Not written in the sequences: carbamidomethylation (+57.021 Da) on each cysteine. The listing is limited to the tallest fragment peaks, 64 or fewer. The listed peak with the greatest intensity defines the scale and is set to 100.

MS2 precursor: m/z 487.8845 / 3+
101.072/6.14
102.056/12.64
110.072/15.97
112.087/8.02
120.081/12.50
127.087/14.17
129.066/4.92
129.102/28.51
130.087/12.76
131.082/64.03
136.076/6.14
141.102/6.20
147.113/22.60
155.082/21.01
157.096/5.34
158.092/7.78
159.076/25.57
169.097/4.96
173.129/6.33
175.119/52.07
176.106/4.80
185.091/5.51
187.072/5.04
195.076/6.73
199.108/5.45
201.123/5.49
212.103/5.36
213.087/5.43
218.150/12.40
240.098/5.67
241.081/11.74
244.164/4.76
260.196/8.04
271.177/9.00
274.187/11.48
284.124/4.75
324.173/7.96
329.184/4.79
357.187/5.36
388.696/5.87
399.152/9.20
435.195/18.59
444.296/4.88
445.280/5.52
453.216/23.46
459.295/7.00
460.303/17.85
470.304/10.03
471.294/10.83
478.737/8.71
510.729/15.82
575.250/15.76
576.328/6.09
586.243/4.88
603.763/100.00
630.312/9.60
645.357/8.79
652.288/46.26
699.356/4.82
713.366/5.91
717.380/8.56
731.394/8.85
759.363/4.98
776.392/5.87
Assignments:
175.119	y1 +R
274.187	y2 +V
324.173	y5^2+ +CGR
388.696	y6^2+ +E
453.216	y7^2+ +E
510.729	y8^2+ +D
575.250	y9^2+ +E
603.763	y10^2+ +G
652.288	y11^2+ +P
435.195	y11^3+
159.076	b2 +SA
158.092	y1-17
630.312	y5-17
759.363	y6-17
131.082	a2
127.087	PG-28 internal
141.102	AP-28 internal
155.082	PG internal
169.097	AP internal
187.072	GE internal
284.124	PGE internal
399.152	PGED internal
102.056	immonium E
112.087	immonium R-17
Top candidate: SAPGEDEECGRVR [0.99]
Mods: only the fixed ones | Elemental formula: C56H92N20O24S | Monoisotopic mass: 1460.6314 Da | Error: +0.2 ppm | Intensity explained: 59% | Cleavages seen: 9 of 12 | Taxon: Homo sapiens | Neutral mass: 1460.632 Da

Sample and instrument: Sample organism: Homo sapiens. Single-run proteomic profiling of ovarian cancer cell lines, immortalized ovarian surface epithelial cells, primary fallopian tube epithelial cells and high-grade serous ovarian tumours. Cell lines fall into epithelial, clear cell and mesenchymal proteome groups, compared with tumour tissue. Sample conditions: material: cell line; strain: OVSAHO. For digestion, trypsin was used. Fragmentation type: HCD.